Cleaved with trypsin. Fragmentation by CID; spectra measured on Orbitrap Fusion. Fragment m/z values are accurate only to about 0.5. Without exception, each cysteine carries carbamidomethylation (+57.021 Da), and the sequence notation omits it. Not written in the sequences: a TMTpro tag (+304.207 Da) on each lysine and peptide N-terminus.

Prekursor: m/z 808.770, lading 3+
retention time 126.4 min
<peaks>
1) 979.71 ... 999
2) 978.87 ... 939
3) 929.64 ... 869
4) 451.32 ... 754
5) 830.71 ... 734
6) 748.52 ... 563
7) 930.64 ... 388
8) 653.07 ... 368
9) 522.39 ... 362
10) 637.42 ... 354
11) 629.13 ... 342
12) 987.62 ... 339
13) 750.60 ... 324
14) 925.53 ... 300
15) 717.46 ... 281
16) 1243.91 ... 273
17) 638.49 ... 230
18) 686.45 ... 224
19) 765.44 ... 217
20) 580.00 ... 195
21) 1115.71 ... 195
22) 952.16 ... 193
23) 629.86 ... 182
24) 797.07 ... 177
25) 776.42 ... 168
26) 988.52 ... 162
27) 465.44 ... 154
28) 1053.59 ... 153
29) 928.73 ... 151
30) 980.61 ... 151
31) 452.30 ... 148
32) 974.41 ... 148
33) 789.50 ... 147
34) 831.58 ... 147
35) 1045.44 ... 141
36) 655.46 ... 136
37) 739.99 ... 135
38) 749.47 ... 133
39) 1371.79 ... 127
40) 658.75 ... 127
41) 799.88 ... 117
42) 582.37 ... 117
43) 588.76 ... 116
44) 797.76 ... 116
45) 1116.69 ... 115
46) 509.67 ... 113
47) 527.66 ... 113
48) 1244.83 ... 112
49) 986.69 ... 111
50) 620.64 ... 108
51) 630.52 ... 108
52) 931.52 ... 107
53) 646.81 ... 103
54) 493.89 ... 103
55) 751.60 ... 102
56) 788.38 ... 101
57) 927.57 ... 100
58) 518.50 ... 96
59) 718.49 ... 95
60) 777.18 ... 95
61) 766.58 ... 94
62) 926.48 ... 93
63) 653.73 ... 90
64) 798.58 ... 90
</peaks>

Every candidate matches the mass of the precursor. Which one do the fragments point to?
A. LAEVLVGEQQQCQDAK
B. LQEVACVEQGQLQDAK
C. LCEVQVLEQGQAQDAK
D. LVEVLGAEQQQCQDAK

LAEVLVGEQQQCQDAK, option A.

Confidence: 99%
What each peak is: y(1)+ = 451.32, y(2)+ = 522.39, y(3)+ = 637.42, y(4)+ = 765.44, y(5)+ = 925.53, y(6)+ = 1053.59, y(8)++ = 655.46, y(10)++ = 748.52, b(4)+ = 717.46, b(6)+ = 929.64, b(7)+ = 986.69, b(8)+ = 1115.71, b(9)+ = 1243.91, b(10)+ = 1371.79, b(10)++ = 686.45, b(11)++ = 750.60, b(14)++ = 952.16, b(15)++ = 987.62, b(12)++ or b(5)+ = 830.71, y(1)+ isotope = 452.30, b(4)+ isotope = 718.49, y(4)+ isotope = 766.58, y(5)+ isotope = 926.48, b(6)+ isotope = 930.64, b(8)+ isotope = 1116.69, b(9)+ isotope = 1244.83